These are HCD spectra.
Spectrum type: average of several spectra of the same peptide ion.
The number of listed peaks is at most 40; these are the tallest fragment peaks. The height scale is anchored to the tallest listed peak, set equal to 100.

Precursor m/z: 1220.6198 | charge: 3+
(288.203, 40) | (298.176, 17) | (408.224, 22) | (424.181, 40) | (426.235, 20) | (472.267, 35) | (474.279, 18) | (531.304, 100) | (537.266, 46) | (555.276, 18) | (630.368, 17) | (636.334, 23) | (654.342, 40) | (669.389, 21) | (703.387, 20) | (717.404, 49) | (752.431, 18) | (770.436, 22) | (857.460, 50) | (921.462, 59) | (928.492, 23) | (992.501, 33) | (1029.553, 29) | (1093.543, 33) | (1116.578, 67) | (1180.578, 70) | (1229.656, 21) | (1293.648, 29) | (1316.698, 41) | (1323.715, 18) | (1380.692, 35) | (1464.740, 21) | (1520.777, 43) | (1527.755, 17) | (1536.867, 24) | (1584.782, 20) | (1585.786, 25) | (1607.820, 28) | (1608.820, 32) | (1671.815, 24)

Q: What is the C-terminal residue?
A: It is arginine (R).

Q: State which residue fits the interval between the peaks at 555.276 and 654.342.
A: The gap is 99.066, which matches valine (V), residue mass 99.068.

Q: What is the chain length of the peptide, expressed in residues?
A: 35 amino acid residues.

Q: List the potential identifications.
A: ESGPALVKPTQTLTLTCTFSGFSLSTAGM(ox)SVGWIR (confidence 99%)

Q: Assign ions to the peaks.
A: 288.203 y2, 474.279 y3, 531.304 y4, 630.368 y5, 717.404 y6, 921.462 y8, 992.501 y9, 1093.543 y10, 1180.578 y11, 1293.648 y12, 1380.692 y13, 1527.755 y14, 1584.782 y15, 1671.815 y16, 555.276 b6, 654.342 b7, 1536.867 b15, 857.460 y8-CH4SO, 928.492 y9-CH4SO, 1029.553 y10-CH4SO, 1116.578 y11-CH4SO, 1229.656 y12-CH4SO, 1316.698 y13-CH4SO, 1520.777 y15-CH4SO, 1607.820 y16-CH4SO, 424.181 b5-H2O, 537.266 b6-H2O, 636.334 b7-H2O, 703.387 b14-H2O 2+, 1585.786 y15 iso1, 1608.820 y16-CH4SO iso1

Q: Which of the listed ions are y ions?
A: y2, y3, y4, y5, y6, y8, y9, y10, y11, y12, y13, y14, y15 and y16.

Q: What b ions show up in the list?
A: b6, b7 and b15.